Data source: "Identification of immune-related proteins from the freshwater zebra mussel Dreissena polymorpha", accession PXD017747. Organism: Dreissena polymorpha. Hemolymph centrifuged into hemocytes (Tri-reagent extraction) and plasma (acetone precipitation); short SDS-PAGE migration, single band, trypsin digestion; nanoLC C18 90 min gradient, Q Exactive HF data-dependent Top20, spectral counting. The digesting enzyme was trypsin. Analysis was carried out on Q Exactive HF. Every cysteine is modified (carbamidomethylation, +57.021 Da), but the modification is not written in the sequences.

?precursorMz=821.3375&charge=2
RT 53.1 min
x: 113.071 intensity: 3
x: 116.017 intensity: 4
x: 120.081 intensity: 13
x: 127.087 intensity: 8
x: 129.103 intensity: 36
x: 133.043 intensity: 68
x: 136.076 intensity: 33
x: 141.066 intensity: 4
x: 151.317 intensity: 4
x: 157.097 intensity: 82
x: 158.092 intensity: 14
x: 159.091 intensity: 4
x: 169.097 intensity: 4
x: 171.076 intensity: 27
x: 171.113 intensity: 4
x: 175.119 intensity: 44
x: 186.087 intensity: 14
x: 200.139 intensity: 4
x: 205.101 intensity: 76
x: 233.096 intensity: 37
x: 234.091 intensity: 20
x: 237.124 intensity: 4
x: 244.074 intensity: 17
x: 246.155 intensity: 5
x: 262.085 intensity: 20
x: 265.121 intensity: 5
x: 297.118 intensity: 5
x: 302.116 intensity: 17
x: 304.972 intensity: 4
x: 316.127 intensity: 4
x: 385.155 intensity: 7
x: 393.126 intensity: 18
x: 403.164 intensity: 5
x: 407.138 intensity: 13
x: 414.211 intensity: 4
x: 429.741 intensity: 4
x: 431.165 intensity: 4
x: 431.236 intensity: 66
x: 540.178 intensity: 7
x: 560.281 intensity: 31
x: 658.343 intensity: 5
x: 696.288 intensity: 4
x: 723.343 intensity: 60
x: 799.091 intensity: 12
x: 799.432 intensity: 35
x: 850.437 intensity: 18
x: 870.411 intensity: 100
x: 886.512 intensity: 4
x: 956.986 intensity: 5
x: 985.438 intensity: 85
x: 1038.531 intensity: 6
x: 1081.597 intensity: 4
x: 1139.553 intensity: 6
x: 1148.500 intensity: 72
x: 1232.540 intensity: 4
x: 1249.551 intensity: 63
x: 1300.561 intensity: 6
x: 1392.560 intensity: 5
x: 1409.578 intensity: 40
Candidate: TMCTYDFYEGQAR [confident, 99%]
Modifications: only the fixed ones
Molecular formula: C70H100N18O24S2
Precursor mass error: +0.3 ppm
Bond coverage: 10 of 12
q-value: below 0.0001
Protein match: Nucleoside phosphorylase domain-containing protein (DPMN_077983, A0A9D3YPN7)
Order not shown by the fragments: T1-M2, G10-Q11
Matched peaks: y7 = 870.411; y8 = 985.438; a2 = 205.101; y9 = 1148.500; immonium C(cam) = 133.043; y4 = 431.236; y10 = 1249.551; y6 = 723.343; y1 = 175.119; y11 = 1409.578; b2 = 233.096; immonium Y = 136.076; y5 = 560.281; int CT = 262.085; int CT-CO = 234.091; b3 = 393.126; int CT-H2O = 244.074; int GQ = 186.087; y1-NH3 = 158.092; immonium F = 120.081; int CTYD = 540.178; y2 = 246.155; y11-NH3 = 1392.560; int TY = 265.121; y11-H2O++ = 696.288; int TY-CO = 237.124; y4-NH3 = 414.211